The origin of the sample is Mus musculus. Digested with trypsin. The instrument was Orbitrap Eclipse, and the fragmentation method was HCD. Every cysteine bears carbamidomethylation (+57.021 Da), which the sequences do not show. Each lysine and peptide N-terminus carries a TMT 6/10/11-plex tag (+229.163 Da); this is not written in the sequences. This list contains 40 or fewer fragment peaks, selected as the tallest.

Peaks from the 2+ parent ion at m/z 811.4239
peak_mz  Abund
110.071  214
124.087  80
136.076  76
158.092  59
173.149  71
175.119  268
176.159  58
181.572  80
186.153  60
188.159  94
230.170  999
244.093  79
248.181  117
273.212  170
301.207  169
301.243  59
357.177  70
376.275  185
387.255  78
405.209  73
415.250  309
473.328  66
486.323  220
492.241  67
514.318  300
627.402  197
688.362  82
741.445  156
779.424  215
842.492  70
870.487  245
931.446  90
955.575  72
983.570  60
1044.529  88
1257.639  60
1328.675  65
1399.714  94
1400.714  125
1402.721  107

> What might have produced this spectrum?
* ANVINEIM(ox)STER (0.99)

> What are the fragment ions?
y1-NH3	158.092
y1	175.119
intact tag	230.170
int. NE	244.093
a1	273.212
b1	301.207
int. INE	357.177
a2	387.255
y3	405.209
b2	415.250
a3	486.323
y4	492.241
b3	514.318
b4	627.402
y6-CH4SO	688.362
b5	741.445
parent-CH4SO 2+	779.424
a6	842.492
b6	870.487
y8-CH4SO	931.446
a7	955.575
b7	983.570
y9-CH4SO	1044.529
y11-CH4SO	1257.639

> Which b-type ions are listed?
b1, b2, b3, b4, b5, b6 and b7.